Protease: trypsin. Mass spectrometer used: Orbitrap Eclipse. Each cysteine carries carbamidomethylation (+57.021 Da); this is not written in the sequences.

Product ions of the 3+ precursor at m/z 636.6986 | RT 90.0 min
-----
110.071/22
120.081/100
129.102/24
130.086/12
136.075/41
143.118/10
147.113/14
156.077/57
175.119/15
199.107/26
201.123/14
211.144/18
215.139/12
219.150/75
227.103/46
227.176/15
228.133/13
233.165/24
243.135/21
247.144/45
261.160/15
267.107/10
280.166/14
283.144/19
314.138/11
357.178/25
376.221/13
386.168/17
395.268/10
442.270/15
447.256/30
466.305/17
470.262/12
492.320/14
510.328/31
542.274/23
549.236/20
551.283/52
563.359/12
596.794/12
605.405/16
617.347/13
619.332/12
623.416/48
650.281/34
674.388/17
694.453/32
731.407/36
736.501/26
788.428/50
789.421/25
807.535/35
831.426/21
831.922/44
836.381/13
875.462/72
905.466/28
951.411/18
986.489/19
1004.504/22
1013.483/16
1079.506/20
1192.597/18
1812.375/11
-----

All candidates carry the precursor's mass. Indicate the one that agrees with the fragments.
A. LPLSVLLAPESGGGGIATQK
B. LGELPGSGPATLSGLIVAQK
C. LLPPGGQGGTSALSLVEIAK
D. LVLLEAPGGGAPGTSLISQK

A, peptide LPLSVLLAPESGGGGIATQK. b and y ions that find a matching peak: 14 for A, 1 for B, 2 for C and 1 for D.

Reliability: 99%
Peak annotations: 129.102 y1-H2O; 130.086 y1-NH3; 147.113 y1; 211.144 b2; 228.133 internal GGI; 314.138 internal PES; 376.221 y3; 395.268 internal LLAP; 447.256 y4; 492.320 b5-H2O; 510.328 b5; 542.274 y12-H2O++; 551.283 y12++; 605.405 b6-H2O; 623.416 b6; 674.388 y7; 731.407 y8; 736.501 b7; 788.428 y9; 807.535 b8; 875.462 y10; 986.489 y11-H2O; 1004.504 y11